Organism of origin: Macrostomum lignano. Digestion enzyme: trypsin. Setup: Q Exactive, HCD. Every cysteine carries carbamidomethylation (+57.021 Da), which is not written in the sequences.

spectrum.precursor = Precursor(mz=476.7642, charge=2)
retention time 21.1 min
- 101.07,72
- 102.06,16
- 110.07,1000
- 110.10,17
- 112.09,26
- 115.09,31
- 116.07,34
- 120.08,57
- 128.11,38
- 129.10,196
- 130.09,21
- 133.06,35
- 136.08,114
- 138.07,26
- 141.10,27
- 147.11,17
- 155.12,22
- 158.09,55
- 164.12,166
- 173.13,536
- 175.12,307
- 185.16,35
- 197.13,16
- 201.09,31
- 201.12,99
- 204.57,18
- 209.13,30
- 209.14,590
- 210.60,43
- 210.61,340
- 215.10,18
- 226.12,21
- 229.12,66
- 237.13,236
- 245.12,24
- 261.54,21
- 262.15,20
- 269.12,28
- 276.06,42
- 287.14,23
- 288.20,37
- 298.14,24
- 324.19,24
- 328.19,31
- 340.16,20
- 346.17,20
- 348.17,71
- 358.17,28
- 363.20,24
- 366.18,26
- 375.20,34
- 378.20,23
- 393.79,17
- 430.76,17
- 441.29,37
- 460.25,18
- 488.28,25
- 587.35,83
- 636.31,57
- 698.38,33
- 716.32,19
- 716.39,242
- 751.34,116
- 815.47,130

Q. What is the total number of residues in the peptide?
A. 8 amino acid residues.

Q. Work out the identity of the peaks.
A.
175.12 → y1
375.20 → y3
488.28 → y4
587.35 → y5
716.39 → y6
815.47 → y7
237.13 → b2
366.18 → b3
158.09 → y1-NH3
287.14 → y2-NH3
358.17 → y3-NH3
698.38 → y6-H2O
348.17 → b3-H2O
209.14 → a2
201.09 → AE internal
201.12 → VE-CO internal
229.12 → VE internal
328.19 → VEV internal
102.06 → imm. E
110.07 → imm. H
112.09 → imm. R-NH3

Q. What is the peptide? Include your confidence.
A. HVEVLAER
Chance of being right: 99%

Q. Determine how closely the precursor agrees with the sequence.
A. Against the calculated m/z of 476.7642, the error is +0.1 ppm.

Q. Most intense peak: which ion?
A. That's imm. H at m/z 110.07, in other words the immonium ion of histidine.

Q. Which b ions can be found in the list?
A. b2 and b3.

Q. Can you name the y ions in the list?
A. y1, y3, y4, y5, y6 and y7.